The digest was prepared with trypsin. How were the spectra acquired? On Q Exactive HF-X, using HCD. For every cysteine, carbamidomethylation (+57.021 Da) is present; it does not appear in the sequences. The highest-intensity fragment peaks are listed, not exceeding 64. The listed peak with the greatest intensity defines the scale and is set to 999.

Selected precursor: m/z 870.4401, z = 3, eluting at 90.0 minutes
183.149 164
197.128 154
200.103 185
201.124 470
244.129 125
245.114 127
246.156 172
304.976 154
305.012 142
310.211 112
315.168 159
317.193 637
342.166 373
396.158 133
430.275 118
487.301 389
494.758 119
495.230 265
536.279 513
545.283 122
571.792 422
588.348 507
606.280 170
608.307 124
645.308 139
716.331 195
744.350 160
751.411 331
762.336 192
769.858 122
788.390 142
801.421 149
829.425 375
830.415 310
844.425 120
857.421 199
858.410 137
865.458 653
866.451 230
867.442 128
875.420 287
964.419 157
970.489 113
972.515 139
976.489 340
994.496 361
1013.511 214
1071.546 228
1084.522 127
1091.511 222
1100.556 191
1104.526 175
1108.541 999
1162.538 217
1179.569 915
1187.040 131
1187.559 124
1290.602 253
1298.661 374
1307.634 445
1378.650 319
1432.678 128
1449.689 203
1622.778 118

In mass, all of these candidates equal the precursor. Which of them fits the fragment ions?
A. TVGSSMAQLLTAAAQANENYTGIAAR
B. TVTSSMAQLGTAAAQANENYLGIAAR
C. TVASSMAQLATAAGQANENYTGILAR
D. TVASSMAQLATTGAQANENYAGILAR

A, TVGSSMAQLLTAAAQANENYTGIAAR.

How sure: 99%
Explained peaks:
- y10, 1108.541
- y11, 1179.569
- y8, 865.458
- y3, 317.193
- y6, 588.348
- b2, 201.124
- y12, 1307.634
- y5, 487.301
- y9, 994.496
- y9-H2O, 976.489
- y7, 751.411
- y13, 1378.650
- b9, 875.420
- y12-NH3, 1290.602
- b11-H2O, 1071.546
- y10-NH3, 1091.511
- y11-NH3, 1162.538
- y14, 1449.689
- b9-H2O, 857.421
- b8, 762.336
- int. AQ, 200.103
- y2, 246.156
- int. TAAA, 315.168
- y12-H2O++, 645.308
- b9-NH3, 858.410
- y14-NH3, 1432.678
- int. VGS, 244.129
- y4, 430.275
- b10-H2O, 970.489